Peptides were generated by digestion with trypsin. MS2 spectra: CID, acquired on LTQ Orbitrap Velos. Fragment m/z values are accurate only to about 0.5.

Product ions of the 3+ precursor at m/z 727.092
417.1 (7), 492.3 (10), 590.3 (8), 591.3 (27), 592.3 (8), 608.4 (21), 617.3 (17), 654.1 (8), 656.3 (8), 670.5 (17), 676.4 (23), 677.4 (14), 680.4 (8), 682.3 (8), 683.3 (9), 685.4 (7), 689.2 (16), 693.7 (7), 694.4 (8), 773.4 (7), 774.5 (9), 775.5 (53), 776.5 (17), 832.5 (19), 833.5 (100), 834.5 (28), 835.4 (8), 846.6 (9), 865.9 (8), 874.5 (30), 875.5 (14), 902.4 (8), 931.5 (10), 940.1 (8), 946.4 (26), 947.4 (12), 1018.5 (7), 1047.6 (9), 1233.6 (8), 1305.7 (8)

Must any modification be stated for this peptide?
Yes, specifically a heavy SILAC label on R2, a heavy SILAC label on K19 and a heavy SILAC label on R20.

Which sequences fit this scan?
DR(+10.01)LPLAVVGSNTIIEVNGK(+8.01)R(+10.01)
Estimated probability: 99%
Also possible: none found

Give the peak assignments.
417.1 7 ?
492.3 10 y4 or b4
590.3 8 ?
591.3 27 y5
592.3 8 y5 M+1
608.4 21 b12-18^2+
617.3 17 b12^2+
654.1 8 ?
656.3 8 ?
670.5 17 ?
676.4 23 b6
677.4 14 b6 M+1
680.4 8 ?
682.3 8 ?
683.3 9 ?
685.4 7 ?
689.2 16 ?
693.7 7 ?
694.4 8 ?
773.4 7 ?
774.5 9 ?
775.5 53 b7
776.5 17 b7 M+1
832.5 19 ?
833.5 100 y7
834.5 28 y7 M+1
835.4 8 ?
846.6 9 ?
865.9 8 ?
874.5 30 b8
875.5 14 b8 M+1
902.4 8 ?
931.5 10 b9
940.1 8 ?
946.4 26 y8
947.4 12 y8 M+1
1018.5 7 b10
1047.6 9 y9
1233.6 8 b12
1305.7 8 y12

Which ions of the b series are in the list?
b6, b7, b8, b9, b10 and b12.

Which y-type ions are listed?
y5, y7, y8, y9 and y12.